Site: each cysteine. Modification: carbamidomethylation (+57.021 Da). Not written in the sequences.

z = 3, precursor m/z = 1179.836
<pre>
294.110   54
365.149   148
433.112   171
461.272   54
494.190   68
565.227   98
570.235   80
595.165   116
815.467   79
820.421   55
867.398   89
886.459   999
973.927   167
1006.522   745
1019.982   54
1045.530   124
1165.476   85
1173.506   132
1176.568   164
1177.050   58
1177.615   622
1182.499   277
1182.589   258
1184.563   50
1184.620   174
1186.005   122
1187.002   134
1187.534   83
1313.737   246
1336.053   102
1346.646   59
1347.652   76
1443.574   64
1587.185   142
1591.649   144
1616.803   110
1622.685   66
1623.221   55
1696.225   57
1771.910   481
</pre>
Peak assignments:
294.110  y2 +M(+15.99)Q
365.149  y3 +A
494.190  y4 +E
565.227  y5 +A
1165.476  y11
1591.649  y15
1336.053  y24++
867.398  b7
973.927  b16++
1187.002  b20++
1587.185  b28++
1622.685  b29++ +A
1696.225  b30++ +M(+15.99)
Assignment: HMEEVQLPDEEHLETEPEAEGQGQTEAEAM(+15.99)Q
Est. probability: 0.90
Not ruled out: -
PTMs: oxidation on M30
Chemical formula: C144H221N39O61S2
Calculated monoisotopic mass: 3536.4832 Da
Bond coverage: 8 of 30
Observed mass: 3536.486 Da
Peptide ends: one end was not made by the enzyme

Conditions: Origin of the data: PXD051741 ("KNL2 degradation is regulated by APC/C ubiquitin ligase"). Organism: Arabidopsis thaliana. Recorded for this sample: extract: IgG bead affinity purification, in-gel tryptic digest. The digest was prepared with trypsin. Acquisition was done on maXis.